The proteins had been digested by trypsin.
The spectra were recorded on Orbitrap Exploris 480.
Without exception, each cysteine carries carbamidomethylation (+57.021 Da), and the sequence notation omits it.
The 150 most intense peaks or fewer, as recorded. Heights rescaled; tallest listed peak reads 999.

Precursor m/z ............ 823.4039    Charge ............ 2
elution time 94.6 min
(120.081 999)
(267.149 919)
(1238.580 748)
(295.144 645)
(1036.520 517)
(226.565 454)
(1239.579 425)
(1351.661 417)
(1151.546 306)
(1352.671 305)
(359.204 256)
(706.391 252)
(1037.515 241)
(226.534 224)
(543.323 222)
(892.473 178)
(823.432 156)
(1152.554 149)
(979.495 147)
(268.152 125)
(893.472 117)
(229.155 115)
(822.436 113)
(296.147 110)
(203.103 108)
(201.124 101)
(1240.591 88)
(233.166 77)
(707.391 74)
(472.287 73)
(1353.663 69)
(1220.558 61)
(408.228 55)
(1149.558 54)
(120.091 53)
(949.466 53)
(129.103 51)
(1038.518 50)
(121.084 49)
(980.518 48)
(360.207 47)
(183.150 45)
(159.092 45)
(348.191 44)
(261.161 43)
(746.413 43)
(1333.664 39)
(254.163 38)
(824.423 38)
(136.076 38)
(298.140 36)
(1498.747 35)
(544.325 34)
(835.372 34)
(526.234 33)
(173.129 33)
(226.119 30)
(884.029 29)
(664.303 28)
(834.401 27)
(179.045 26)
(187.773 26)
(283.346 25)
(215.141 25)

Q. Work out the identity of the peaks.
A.
203.103,y(2) +PS
359.204,y(3) +R
472.287,y(4) +I
543.323,y(5) +A
706.391,y(6) +Y
892.473,y(7) +W
979.495,y(8) +S
1036.520,y(9) +G
1151.546,y(10) +D
1238.580,y(11) +S
1351.661,y(12) +L
1498.747,y(13) +F
295.144,b(2) +FF
408.228,b(3) +L
1220.558,y(11)-H2O
1333.664,y(12)-H2O
267.149,a(2)
173.129,internal-LS-CO
201.124,internal-LS
233.166,internal-FL-CO
254.163,internal-RP
261.161,internal-FL
348.191,internal-FLS
120.081,Imm-F
136.076,Imm-Y
159.092,Imm-W
121.084,Imm-F iso1
268.152,a(2) iso1
296.147,b(2) iso1
360.207,y(3) iso1
544.325,y(5) iso1
707.391,y(6) iso1
893.472,y(7) iso1
1037.515,y(9) iso1
1038.518,y(9) iso2
1152.554,y(10) iso1
1239.579,y(11) iso1
1240.591,y(11) iso2
1352.671,y(12) iso1
1353.663,y(12) iso2

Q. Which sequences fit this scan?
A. FFLSDGSWYAIRPS, high, 99%

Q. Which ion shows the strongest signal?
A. For m/z 120.081, the assignment is Imm-F: the immonium ion of phenylalanine.

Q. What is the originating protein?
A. Phospho-sugar mutase (CBS1_03985, A0ABX5QRM6), residues 522 to 535.

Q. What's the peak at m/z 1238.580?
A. m/z 1238.580 is labelled y(11), which refers to the last 11 residues (SDGSWYAIRPS), charge 1+.